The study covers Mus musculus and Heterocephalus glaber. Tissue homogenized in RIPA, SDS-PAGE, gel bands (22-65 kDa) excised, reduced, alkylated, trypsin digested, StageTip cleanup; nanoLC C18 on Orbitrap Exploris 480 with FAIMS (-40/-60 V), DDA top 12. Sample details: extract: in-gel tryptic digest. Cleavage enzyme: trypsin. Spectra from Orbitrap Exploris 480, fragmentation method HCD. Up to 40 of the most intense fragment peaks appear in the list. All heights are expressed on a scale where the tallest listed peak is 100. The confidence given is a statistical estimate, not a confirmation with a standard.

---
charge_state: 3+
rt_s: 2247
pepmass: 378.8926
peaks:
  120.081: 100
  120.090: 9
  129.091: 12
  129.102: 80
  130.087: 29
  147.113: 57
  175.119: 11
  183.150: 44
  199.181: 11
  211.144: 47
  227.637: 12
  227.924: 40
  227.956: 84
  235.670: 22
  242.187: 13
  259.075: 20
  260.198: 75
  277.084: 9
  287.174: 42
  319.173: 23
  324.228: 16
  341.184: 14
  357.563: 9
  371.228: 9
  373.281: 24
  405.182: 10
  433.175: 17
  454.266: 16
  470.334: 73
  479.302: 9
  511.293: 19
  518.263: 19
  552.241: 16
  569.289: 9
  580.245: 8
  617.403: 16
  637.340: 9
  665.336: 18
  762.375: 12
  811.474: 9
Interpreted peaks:
147.11	y1
260.20	y2
373.28	y3
470.33	y4
235.67	y4++
617.40	y5
511.29	y8++
242.19	b2
371.23	b3
518.26	b4
665.34	b5
129.10	y1-H2O
130.09	y1-NH3
454.27	b4-CH4SO
811.47	b7-CH4SO
637.34	a5
183.15	internal PI-CO
211.14	internal PI
259.08	internal EM[Oxidation]-H2O
277.08	internal EM[Oxidation]
324.23	internal PII
405.18	internal KEM[Oxidation]
120.08	F immonium
Top candidate: LKEM[Oxidation]FPIIK
Match confidence: 0.99
Modified residues: oxidation on M4
Molecular formula: C54H91N11O13S
Theoretical neutral mass: 1133.6519 Da
Mass error: +3.6 ppm
Explained intensity: 68%
Bond coverage: 8 of 8
Residues whose order the peaks leave open: none